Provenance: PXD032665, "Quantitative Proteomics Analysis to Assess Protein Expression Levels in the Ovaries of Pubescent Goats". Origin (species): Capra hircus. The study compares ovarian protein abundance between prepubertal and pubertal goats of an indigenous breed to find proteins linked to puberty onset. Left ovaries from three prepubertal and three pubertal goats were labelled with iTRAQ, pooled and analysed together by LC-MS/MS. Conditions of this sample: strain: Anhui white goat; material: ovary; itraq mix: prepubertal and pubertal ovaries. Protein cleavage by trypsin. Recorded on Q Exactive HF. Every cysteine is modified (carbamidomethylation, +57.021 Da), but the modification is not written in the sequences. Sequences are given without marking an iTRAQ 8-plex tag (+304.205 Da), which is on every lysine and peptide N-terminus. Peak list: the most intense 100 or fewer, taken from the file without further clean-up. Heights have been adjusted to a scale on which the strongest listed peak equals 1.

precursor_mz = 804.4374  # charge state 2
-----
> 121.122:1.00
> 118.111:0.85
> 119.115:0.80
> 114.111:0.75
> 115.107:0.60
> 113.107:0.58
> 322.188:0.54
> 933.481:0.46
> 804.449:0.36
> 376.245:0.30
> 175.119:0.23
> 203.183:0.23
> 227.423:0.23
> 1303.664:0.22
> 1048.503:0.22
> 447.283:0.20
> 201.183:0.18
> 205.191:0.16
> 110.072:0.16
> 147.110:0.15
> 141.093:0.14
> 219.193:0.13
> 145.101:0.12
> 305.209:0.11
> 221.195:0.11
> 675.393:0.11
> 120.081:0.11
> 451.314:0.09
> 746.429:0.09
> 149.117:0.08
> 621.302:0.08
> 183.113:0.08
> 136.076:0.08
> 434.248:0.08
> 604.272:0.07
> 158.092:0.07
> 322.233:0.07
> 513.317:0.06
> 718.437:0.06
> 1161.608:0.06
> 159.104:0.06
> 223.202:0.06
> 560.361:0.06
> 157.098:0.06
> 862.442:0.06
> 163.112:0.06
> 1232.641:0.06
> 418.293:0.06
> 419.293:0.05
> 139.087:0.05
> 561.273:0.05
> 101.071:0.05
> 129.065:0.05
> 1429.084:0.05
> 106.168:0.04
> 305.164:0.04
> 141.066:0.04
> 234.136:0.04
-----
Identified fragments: tag reporter at 121.122 | tag reporter at 118.111 | tag reporter at 119.115 | tag reporter at 114.111 | tag reporter at 115.107 | tag reporter at 113.107 | y2 at 322.188 | y8 at 933.481 | b1 at 376.245 | y1 at 175.119 | y9 at 1048.503 | b2 at 447.283 | b4 at 675.393 | b5 at 746.429 | y5 at 621.302 | y5-NH3 at 604.272 | y1-NH3 at 158.092 | a5 at 718.437 | y10 at 1161.608 | b3 at 560.361 | y7 at 862.442 | y11 at 1232.641 | Imm-Q at 101.071 | y2-NH3 at 305.164
Match: AALN(deam)ALQPSDFR, high, 99%
Modified residues: deamidation on N4; Calculated monoisotopic mass: 1606.8622 Da; Error: -1.2 ppm; Observed mass: 1606.860 Da